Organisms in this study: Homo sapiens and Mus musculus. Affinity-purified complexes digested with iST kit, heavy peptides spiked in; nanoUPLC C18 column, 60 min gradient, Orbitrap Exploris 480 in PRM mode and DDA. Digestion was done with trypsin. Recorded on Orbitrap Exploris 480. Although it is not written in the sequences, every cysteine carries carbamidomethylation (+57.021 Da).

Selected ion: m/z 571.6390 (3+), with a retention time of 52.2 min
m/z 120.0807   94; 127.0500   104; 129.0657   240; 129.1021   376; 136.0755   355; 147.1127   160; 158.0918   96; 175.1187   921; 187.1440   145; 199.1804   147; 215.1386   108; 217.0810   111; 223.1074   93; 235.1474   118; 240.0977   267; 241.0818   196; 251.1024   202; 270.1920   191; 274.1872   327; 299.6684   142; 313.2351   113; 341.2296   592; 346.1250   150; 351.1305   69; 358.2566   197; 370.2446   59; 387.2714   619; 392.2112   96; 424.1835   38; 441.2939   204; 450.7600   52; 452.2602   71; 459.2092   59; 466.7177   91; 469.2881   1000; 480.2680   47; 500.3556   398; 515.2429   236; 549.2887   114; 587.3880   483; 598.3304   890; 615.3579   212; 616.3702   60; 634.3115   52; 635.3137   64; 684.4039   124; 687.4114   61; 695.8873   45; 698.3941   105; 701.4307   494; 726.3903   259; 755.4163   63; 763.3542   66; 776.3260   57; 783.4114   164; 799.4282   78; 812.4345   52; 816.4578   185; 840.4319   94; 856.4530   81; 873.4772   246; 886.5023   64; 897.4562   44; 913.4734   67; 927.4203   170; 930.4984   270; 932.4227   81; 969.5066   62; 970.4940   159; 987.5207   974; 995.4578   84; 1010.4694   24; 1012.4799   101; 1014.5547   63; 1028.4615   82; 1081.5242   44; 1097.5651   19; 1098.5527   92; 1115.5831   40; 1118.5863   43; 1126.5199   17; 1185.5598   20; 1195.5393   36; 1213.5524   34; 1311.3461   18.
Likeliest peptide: RLAQEQGGGDNSLLVR
Posterior probability: 99%
Alternative assignments: nothing close
Chemical formula: C70H121N25O25
Theoretical neutral mass: 1711.8965 Da
Matched intensity: 69%
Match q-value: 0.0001
Neutral mass: 1711.895 Da
Marked peaks:
m/z 175.12: y1
m/z 274.19: y2
m/z 387.27: y3
m/z 500.36: y4
m/z 587.39: y5
m/z 701.43: y6
m/z 816.46: y7
m/z 873.48: y8
m/z 930.50: y9
m/z 987.52: y10
m/z 1115.58: y11
m/z 270.19: b2
m/z 341.23: b3
m/z 469.29: b4
m/z 235.15: b4 2+
m/z 598.33: b5
m/z 299.67: b5 2+
m/z 726.39: b6
m/z 783.41: b7
m/z 392.21: b7 2+
m/z 840.43: b8
m/z 897.46: b9
m/z 1012.48: b10
m/z 1126.52: b11
m/z 1213.55: b12
m/z 158.09: y1-NH3
m/z 370.24: y3-NH3
m/z 684.40: y6-NH3
m/z 799.43: y7-NH3
m/z 856.45: y8-NH3
m/z 913.47: y9-NH3
m/z 969.51: y10-H2O
m/z 970.49: y10-NH3
m/z 1097.57: y11-H2O
m/z 1098.55: y11-NH3
m/z 549.29: y11-H2O 2+
m/z 452.26: b4-NH3
m/z 995.46: b10-NH3
m/z 1195.54: b12-H2O
m/z 313.24: a3
m/z 441.29: a4
m/z 698.39: a6
m/z 755.42: a7
m/z 812.43: a8
m/z 1185.56: a12